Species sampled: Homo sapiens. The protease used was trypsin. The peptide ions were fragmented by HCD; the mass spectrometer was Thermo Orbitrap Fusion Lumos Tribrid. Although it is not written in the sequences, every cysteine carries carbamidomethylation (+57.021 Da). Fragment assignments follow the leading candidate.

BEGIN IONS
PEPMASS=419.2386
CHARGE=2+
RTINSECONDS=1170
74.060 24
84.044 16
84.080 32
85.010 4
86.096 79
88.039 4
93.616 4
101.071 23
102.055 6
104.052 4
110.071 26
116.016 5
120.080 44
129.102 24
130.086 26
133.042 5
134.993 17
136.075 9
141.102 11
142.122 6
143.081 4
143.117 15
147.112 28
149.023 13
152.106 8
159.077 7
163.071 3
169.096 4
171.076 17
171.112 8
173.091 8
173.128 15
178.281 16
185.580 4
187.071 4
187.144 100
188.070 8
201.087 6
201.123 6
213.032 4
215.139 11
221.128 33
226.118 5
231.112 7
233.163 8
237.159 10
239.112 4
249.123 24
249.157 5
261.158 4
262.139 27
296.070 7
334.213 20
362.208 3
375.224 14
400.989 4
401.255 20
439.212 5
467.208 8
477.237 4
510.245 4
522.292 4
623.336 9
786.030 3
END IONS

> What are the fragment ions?
147.112 (y1), 262.139 (y2), 375.224 (y3), 522.292 (y4), 623.336 (y5), 215.139 (b2), 129.102 (y1-H2O), 130.086 (y1-NH3), 74.060 (a1), 187.144 (a2), 221.128 (int(TF-CO)), 231.112 (int(TF-H2O)), 233.163 (int(FI-CO)), 249.123 (int(TF)), 261.158 (int(FI)), 362.208 (int(LTF)), 477.237 (int(TFID)), 84.080 (imm. K-NH3), 86.096 (imm. L/I), 88.039 (imm. D), 120.080 (imm. F)

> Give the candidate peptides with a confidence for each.
TLTFIDK [very strong, 98%]

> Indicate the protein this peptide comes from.
Activator of 90 kDa heat shock protein ATPase homolog 1 (AHSA1, O95433), residues 288 to 294.

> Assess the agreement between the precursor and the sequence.
Compared with the calculated m/z (419.2395), the error amounts to -2.1 ppm.